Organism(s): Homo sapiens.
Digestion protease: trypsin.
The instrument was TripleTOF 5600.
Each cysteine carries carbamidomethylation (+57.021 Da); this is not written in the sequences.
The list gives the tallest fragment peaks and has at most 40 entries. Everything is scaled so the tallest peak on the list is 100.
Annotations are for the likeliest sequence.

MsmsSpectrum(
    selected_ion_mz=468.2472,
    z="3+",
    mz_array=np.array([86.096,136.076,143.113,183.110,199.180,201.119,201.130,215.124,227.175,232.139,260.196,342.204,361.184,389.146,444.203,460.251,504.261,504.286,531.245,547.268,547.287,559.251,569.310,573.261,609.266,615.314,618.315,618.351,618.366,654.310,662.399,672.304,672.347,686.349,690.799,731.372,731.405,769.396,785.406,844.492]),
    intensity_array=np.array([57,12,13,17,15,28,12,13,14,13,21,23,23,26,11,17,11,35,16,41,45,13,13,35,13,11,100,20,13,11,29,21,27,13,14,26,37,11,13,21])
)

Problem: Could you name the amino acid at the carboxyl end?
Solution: R = arginine.

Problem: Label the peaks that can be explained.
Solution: [(618.315, "y6"), (86.096, "imm(L/I)"), (547.287, "y5"), (731.405, "y7"), (672.347, "b6"), (389.146, "SDW internal"), (361.184, "y3"), (844.492, "y8"), (460.251, "y4"), (199.180, "LI-CO internal"), (227.175, "LI internal"), (232.139, "y2"), (559.251, "b5"), (785.406, "b7")]

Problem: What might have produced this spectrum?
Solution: AVSDWLIASVEGR, confident

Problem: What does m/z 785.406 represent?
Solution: The peak at m/z 785.406 is assigned to b7, which represents the first 7 residues (AVSDWLI), charge 1+.

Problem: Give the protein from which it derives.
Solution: BOS complex subunit NCLN (NCLN, Q969V3), residues 195 to 207.

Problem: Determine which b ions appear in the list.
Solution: b5, b6 and b7.